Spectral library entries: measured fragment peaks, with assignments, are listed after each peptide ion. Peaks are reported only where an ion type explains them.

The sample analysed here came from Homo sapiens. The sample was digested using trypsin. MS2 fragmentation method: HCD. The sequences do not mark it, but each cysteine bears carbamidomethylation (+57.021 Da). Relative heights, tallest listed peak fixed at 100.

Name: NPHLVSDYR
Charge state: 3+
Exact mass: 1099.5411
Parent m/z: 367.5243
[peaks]
110.072[7] "imm. H"
136.077[18] "imm. Y"
175.120[18] "y1"
223.156[5] "HL-CO internal"
235.121[18] "PH internal"
251.152[7] "HL internal"
270.626[5] "y4++"
331.156[3] "b3-H2O"
338.184[100] "y2"
349.165[4] "b3"
453.211[23] "y3"
485.252[4] "y8-NH3++"
493.763[4] "y8++"
540.245[37] "y4"
639.316[5] "y5"
752.401[6] "y6"
END
Match probability: 99%

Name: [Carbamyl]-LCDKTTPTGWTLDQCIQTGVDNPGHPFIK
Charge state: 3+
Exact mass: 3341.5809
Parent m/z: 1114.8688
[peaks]
245.128[22] "PF internal"
246.127[12] "CI-CO internal"
260.197[18] "y2"
274.122[10] "CI internal"
276.064[15] "CD internal"
317.127[10] "b2"
402.181[11] "QCI internal"
404.163[9] "a3"
504.317[100] "y4"
644.288[9] "b11-NH3++"
661.296[10] "b5"
744.333[17] "b6-H2O"
762.341[24] "b6"
795.448[56] "y7"
909.492[30] "y8"
1024.523[22] "y9"
1180.612[40] "y11"
1281.659[29] "y12"
1282.661[34] "y12 13C"
1392.701[30] "y13-NH3"
1409.714[11] "y13"
1410.706[13] "y13 13C"
1522.800[10] "y14"
END
Match probability: 99%

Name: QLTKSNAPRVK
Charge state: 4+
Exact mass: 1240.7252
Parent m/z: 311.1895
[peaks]
129.103[100] "y1-H2O"
130.087[40] "y1-NH3"
147.113[53] "y1"
224.140[12] "b2-H2O"
225.123[8] "b2-NH3"
250.172[12] "y4++"
285.690[15] "y5++"
306.686[31] "precursor-H2O++++"
306.937[44] "precursor-H2O++++ 13C"
334.202[15] "y9+++"
377.717[8] "y7-NH3++"
386.227[19] "y7++"
482.311[8] "y4-NH3"
499.336[41] "y4"
570.374[17] "y5"
771.445[8] "y7"
END
Match probability: 99%